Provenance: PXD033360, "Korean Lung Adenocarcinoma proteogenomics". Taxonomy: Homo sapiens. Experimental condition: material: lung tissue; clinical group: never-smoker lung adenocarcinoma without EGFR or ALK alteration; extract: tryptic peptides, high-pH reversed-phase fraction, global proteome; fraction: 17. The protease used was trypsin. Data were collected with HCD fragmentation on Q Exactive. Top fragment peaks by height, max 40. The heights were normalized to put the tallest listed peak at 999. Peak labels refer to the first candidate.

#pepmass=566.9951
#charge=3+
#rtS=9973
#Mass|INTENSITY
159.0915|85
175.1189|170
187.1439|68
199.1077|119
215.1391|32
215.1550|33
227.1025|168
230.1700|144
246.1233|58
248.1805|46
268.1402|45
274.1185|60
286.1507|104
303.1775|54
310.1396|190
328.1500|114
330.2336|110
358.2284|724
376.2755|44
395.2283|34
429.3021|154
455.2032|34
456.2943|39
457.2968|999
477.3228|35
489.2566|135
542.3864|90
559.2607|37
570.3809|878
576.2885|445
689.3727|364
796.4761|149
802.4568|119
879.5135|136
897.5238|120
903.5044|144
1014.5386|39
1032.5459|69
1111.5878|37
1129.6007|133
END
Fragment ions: 175.12 (y1 +R) | 303.18 (y2 +Q) | 489.26 (y3 +W) | 576.29 (y4 +S) | 689.37 (y5 +L) | 802.46 (y6 +L) | 903.50 (y7 +T) | 1032.55 (y8 +E) | 1129.60 (y9 +P) | 358.23 (b1 +[+229.1629]-Q) | 457.30 (b2 +V) | 570.38 (b3 +I) | 796.48 (b5 +PE) | 897.52 (b6 +T) | 286.15 (y2-NH3) | 559.26 (y4-NH3) | 1014.54 (y8-H2O) | 1111.59 (y9-H2O) | 879.51 (b6-H2O) | 330.23 (a1) | 429.30 (a2) | 542.39 (a3) | 187.14 (internal TL-CO) | 199.11 (internal PE-CO) | 215.14 (internal TL) | 227.10 (internal PE) | 246.12 (internal SW-CO) | 274.12 (internal SW) | 310.14 (internal PET-H2O) | 328.15 (internal PET) | 159.09 (imm. W) | 230.17 (intact tag)
Proposed peptides:
1) [+229.1629]-QVIPETLLSWQR | 0.99
Theoretical neutral mass: 1697.9667 Da | Precursor mass error: -1.9 ppm | Intensity explained: 95% | Protein: Phospholipase B-like 1 (PLBD1, Q6P4A8) | Residues: 314-325 | Neutral mass: 1697.963 Da